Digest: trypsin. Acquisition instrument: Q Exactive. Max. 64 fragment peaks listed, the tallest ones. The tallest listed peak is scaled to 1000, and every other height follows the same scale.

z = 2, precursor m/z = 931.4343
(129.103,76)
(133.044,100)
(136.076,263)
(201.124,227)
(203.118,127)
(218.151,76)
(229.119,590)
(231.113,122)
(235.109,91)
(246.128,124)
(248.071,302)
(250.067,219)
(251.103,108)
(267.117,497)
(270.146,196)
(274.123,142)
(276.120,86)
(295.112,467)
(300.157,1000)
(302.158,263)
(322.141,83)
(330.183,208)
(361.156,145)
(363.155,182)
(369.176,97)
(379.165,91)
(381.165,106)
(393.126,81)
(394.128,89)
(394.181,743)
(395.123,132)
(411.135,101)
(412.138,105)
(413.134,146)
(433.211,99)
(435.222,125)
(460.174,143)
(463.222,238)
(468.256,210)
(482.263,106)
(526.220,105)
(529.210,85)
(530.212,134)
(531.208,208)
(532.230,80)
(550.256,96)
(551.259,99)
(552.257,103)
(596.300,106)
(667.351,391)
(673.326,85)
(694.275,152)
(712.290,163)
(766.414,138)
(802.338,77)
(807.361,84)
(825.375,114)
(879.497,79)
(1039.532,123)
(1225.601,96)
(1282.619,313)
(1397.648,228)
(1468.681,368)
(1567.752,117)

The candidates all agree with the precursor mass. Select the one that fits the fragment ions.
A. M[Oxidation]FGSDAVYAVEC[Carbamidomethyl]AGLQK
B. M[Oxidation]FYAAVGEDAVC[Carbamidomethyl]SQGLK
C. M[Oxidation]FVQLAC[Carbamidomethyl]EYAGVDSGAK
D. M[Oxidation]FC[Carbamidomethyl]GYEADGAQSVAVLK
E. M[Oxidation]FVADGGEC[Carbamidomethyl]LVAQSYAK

The answer is E. Ion types: b and y; matched: 2 for A, 3 for B, 5 for C, 2 for D and 13 for E.

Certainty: 0.99
Ions assigned: [(218.151, "y2"), (596.300, "y5"), (667.351, "y6"), (766.414, "y7"), (879.497, "y8"), (1039.532, "y9"), (1225.601, "y11"), (1282.619, "y12"), (1397.648, "y13"), (1468.681, "y14"), (1567.752, "y15"), (295.112, "b2"), (394.181, "b3"), (129.103, "y1-18"), (201.124, "y2-17"), (231.113, "b2-64"), (330.183, "b3-64"), (267.117, "a2"), (322.141, "internal SYA"), (379.165, "internal QSY"), (433.211, "internal FVAD"), (133.044, "imm. C(cam)"), (136.076, "imm. Y")]